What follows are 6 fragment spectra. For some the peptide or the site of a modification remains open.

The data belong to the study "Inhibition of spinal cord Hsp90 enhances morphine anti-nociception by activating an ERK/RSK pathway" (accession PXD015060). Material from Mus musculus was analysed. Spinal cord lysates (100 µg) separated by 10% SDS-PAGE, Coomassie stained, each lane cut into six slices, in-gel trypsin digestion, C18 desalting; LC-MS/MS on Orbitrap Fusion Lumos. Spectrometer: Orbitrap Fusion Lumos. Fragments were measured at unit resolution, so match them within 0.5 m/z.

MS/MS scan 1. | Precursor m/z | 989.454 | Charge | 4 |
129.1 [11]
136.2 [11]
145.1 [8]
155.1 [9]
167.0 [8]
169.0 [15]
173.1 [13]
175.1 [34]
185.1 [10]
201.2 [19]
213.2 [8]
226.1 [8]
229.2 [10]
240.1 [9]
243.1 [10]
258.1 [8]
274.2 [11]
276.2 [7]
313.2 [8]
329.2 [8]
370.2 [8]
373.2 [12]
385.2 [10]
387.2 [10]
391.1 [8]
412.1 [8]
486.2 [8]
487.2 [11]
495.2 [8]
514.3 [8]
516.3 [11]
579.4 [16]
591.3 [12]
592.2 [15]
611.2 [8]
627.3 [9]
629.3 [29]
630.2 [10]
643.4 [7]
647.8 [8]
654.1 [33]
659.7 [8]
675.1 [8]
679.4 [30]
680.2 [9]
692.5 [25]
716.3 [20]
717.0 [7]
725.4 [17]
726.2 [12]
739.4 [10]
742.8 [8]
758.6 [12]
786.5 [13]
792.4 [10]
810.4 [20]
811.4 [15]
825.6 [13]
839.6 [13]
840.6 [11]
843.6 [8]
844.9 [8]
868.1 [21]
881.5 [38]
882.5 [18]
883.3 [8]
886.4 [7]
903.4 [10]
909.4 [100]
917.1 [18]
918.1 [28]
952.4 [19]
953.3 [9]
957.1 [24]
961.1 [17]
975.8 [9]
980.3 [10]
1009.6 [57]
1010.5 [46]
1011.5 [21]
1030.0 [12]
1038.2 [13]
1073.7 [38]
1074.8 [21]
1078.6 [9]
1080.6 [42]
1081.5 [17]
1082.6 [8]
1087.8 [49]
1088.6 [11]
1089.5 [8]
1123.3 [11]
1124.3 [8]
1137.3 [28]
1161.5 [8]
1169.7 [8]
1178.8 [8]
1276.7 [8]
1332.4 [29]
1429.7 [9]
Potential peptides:
* IRDEDKESTFGYVHGVSGPVVT(ph)ACDMAGAAMYELVR at M+1 [likely, 80%]
* IRDEDKESTFGYVHGVS(ph)GPVVTACDMAGAAMYELVR at M+1 [long shot, 15%]
Same sequence; the site is what is uncertain.
From protein: V-type proton ATPase catalytic subunit A (Atp6v1a, P50516); Organism: Mus musculus; Neutral mass: 3953.787 Da (M+1 peak)
Ions assigned, taking the likeliest candidate:
ion	m/z
y1	175.1
y2	274.2
b3	385.2
y3	387.2
a4	486.2
b8 2+	487.2
b4	514.3
y4	516.3
b5-H2O or b10 2+	611.2
b5	629.3
b5 13C	630.2
y5	679.4
y5 13C	680.2
b6-H2O	739.4
y6-H2O or y15-H3PO4 2+	792.4
y6	810.4
b14 2+	839.6
b15 2+	868.1
y7	881.5
y7 13C	882.5
b7	886.4
y8	952.4
y8 13C	953.3
b17 2+ or y27 3+	961.1
y9	1009.6
y9 13C	1010.5
b19 2+	1038.2
b20-H2O 2+	1078.6
y10	1080.6
y10 13C	1081.5
b20 2+	1087.8
b21 2+	1137.3
b22-H3PO4 2+	1178.8
y13	1429.7

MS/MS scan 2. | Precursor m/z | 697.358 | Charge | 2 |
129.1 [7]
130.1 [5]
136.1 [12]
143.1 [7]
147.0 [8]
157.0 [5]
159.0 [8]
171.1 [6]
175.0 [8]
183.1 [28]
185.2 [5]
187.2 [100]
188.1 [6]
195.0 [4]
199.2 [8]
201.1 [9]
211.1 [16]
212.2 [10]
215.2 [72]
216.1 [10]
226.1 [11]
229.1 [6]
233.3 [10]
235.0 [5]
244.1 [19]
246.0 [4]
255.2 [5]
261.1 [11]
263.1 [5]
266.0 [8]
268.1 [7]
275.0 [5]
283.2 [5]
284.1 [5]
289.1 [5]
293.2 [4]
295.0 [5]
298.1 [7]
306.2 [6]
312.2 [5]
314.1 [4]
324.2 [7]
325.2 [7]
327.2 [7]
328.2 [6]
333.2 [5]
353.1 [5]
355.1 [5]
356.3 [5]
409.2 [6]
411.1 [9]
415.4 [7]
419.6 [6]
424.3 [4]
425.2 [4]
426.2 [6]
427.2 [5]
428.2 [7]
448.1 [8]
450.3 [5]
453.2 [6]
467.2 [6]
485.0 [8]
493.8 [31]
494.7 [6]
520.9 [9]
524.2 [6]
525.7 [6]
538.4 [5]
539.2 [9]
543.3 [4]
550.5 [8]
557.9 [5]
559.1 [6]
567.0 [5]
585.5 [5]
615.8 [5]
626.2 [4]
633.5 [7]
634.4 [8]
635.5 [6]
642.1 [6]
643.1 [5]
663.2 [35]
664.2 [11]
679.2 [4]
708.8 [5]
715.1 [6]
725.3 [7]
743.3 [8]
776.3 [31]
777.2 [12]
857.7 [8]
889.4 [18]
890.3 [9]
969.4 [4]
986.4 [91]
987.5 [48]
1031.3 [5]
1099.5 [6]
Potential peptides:
* T(ph)IIPLISQCTPK [near certain, 99%]
Modifications: phosphorylation on T1; Molecular formula: C59H105N14O20PS; From protein: Malate dehydrogenase, mitochondrial (Mdh2, P08249); Organism: Mus musculus; Neutral mass: 1392.701 Da
Ions assigned:
ion	m/z
y1	147.0
y2-H2O	226.1
y2	244.1
b2	295.0
y3-H2O	327.2
y4	448.1
y9 2+	493.8
y10 2+	550.5
y5-NH3	559.1
b6-H3PO4	633.5
y6	663.2
y6 13C	664.2
y7	776.3
y7 13C	777.2
y8	889.4
y8 13C	890.3
y9-NH3	969.4
y9	986.4
y9 13C	987.5
y10	1099.5

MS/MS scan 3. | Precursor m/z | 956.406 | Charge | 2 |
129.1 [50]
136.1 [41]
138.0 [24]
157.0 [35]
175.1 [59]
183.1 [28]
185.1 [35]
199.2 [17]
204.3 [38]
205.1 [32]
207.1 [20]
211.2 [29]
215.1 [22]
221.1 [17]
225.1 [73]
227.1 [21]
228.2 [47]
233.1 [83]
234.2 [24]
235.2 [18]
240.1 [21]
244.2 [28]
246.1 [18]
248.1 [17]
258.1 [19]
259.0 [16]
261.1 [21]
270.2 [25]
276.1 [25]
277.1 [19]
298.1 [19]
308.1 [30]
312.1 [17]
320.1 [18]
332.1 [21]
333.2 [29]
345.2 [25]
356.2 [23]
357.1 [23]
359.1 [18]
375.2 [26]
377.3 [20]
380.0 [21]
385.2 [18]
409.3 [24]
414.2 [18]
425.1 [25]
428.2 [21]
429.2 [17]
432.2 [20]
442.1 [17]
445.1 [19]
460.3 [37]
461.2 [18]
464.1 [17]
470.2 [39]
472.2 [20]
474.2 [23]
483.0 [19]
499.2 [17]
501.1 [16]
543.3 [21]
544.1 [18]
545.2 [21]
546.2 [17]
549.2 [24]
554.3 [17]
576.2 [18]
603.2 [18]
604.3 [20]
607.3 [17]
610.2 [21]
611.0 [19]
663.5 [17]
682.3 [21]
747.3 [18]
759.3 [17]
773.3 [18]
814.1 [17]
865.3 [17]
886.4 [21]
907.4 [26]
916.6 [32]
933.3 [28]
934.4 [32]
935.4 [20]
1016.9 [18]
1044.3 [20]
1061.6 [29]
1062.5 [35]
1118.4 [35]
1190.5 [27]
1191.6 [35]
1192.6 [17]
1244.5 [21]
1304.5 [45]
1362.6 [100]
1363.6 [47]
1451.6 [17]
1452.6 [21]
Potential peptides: no confident match
Neutral mass: 1910.797 Da

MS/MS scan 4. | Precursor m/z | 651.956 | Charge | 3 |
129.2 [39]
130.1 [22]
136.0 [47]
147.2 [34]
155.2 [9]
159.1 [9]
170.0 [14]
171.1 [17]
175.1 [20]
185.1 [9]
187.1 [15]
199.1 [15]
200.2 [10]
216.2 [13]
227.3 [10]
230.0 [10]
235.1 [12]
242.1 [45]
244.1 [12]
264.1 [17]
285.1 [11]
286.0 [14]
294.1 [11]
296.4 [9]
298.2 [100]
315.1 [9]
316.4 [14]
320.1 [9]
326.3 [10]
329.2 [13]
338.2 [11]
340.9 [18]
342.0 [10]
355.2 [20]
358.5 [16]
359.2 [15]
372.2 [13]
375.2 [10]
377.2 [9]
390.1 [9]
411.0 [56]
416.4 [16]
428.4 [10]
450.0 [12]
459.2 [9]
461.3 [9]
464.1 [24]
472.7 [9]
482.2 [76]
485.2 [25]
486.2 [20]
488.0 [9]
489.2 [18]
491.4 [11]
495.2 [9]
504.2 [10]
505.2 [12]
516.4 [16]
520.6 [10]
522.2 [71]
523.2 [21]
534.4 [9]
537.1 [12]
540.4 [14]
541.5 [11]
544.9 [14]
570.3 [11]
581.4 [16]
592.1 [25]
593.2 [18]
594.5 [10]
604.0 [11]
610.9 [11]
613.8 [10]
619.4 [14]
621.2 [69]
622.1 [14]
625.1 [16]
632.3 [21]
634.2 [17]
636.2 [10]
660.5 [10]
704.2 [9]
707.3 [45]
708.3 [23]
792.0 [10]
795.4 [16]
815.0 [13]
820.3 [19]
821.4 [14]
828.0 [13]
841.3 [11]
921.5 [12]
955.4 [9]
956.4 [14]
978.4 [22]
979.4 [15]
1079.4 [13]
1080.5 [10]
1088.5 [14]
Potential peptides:
* KGADIM(ox)Y(ph)TGTLDCWRK [likely, 70%]
* KGADIM(ox)YT(ph)GTLDCWRK [long shot, 25%]
Same sequence; the site is what is uncertain.
From protein: ADP/ATP translocase 1 (Slc25a4, P48962); Organism: Mus musculus; Neutral mass: 1952.846 Da
Ions assigned, taking the likeliest candidate:
ion	m/z
b3 2+	129.2
y1	147.2
immonium W	159.1
b4	372.2
b5	485.2
y3	489.2
y9 2+	540.4
b6	632.3
y5	707.3
y5 13C	708.3
y12 2+	792.0
y6	820.3
y7	921.5
y8	978.4
y8 13C	979.4
y9	1079.4
y9 13C	1080.5

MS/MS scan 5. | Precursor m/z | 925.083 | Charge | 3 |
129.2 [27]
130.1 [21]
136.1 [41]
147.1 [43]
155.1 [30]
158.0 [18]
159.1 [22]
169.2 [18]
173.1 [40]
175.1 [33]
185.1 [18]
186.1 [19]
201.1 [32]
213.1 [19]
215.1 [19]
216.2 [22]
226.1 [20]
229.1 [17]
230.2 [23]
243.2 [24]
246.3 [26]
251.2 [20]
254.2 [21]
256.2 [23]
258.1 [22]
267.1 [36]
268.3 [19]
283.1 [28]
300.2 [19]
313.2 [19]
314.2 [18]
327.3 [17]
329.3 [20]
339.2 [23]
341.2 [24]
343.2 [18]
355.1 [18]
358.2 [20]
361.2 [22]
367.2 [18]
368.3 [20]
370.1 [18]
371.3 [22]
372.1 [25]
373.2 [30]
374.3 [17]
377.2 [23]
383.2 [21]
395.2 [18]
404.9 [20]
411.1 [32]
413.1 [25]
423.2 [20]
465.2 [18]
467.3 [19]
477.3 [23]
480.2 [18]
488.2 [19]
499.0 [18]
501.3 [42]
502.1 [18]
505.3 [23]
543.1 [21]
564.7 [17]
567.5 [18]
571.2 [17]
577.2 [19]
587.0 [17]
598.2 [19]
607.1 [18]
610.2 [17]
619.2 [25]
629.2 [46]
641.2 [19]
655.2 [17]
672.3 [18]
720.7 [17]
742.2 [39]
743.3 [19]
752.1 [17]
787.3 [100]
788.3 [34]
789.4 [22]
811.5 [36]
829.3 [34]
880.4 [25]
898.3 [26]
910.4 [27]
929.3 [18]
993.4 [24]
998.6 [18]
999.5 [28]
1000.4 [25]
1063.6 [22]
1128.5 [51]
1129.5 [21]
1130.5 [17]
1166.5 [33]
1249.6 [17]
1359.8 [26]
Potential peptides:
* AYHEQLSVAEIT(ph)NACFEPANQMVK [near certain, 99%]
Modifications: phosphorylation on T12; Molecular formula: C117H182N31O41PS2; Neutral mass: 2772.227 Da
Ions assigned:
ion	m/z
immonium Y	136.1
y1	147.1
y2-NH3	229.1
y2	246.3
b4 2+	251.2
b3	372.1
y3	377.2
y4-NH3	488.2
b4	501.3
b4 13C	502.1
y4	505.3
b10 2+	564.7
y5 or y11 2+	619.2
b5	629.2
y6-H2O	672.3
b6	742.2
b6 13C	743.3
y7	787.3
y7 13C	788.3
b7	829.3
b16-H3PO4 2+	880.4
b8-H2O	910.4
b16 2+	929.3
b18-H3PO4 2+	993.4
b9	999.5
y9	1063.6
b10	1128.5
b10 13C	1129.5
y10	1166.5

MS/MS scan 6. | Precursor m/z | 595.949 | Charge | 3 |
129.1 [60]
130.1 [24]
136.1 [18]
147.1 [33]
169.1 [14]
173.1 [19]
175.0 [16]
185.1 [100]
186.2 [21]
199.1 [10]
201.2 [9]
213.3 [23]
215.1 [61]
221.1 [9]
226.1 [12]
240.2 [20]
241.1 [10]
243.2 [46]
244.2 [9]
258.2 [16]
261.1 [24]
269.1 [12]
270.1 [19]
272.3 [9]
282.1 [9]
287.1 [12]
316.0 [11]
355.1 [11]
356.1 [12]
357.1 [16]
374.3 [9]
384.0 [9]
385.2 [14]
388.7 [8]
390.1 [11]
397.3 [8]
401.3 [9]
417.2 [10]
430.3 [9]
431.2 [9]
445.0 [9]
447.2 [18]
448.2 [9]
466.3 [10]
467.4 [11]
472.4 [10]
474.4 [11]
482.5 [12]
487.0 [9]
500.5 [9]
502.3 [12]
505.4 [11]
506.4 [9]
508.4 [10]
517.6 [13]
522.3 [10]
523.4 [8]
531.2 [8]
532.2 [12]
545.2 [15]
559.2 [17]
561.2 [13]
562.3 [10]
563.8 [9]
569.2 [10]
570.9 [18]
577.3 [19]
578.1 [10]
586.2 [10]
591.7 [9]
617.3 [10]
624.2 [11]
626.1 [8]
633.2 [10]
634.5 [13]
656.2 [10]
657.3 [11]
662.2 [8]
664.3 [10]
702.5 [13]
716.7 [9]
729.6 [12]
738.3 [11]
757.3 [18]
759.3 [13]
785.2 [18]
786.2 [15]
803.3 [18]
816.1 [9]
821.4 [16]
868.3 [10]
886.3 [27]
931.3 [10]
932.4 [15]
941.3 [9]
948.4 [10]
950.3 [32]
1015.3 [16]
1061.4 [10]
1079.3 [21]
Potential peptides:
* VISSIEQKTS(ph)ADGNEK [toss-up, 40%]
* VIS(ph)SIEQKTSADGNEK [long shot, 20%]
* VISS(ph)IEQKTSADGNEK [long shot, 20%]
* VISSIEQKT(ph)SADGNEK [long shot, 20%]
Same sequence; the site is what is uncertain.
From protein: 14-3-3 protein gamma (Ywhag, P61982); Organism: Mus musculus; Neutral mass: 1784.825 Da
Ions assigned, taking the likeliest candidate:
ion	m/z
y1-H2O	129.1
y1	147.1
a2	185.1
b2	213.3
y3	390.1
y4	447.2
b10 2+	577.3
y6	633.2
b7	757.3